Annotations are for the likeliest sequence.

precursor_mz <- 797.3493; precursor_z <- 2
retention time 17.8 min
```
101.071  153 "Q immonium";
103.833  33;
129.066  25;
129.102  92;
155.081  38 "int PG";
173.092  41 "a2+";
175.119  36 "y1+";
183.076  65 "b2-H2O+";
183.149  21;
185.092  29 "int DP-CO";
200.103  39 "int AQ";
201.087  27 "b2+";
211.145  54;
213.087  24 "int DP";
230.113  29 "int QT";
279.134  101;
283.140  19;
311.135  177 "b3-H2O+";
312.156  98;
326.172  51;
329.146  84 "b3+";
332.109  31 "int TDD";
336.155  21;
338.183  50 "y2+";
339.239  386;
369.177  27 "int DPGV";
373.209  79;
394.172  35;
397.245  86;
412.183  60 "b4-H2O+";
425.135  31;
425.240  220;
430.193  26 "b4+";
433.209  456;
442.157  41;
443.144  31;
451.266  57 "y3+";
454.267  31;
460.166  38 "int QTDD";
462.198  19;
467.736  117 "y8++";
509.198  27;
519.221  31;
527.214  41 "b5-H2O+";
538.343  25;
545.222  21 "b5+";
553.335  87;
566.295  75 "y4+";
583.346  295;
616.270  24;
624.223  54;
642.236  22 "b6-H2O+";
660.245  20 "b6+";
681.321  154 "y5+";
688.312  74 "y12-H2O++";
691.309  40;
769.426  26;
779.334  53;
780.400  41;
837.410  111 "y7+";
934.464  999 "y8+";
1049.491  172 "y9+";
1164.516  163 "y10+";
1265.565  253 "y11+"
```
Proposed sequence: EAQTDDPGVDDIYR
Estimated confidence: fairly confident, 90%
Not ruled out: none
Mods: none
Chemical formula: C66H100N18O28
Mass error: -7.1 ppm
Backbone bonds with an ion: 11 of 13
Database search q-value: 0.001
Measured neutral mass: 1592.684 Da
Order not fixed by the main ion series: E1-A2, G8-V9

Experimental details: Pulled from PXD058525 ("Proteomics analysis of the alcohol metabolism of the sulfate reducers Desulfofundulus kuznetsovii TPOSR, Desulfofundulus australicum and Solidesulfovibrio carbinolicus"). Conditions of this sample: organism: Desulfofundulus kuznetsovii; strain: TPOSR; material: cells; genotype: wild type; treatment: electron donor: butanol; dose: 5 mM; medium: sulfate basal medium with cobalt and vitamin B12; time: mid-exponential phase; setting: 55 °C. Proteolysis was carried out with trypsin. Which instrument and fragmentation? Orbitrap Exploris 480 and HCD.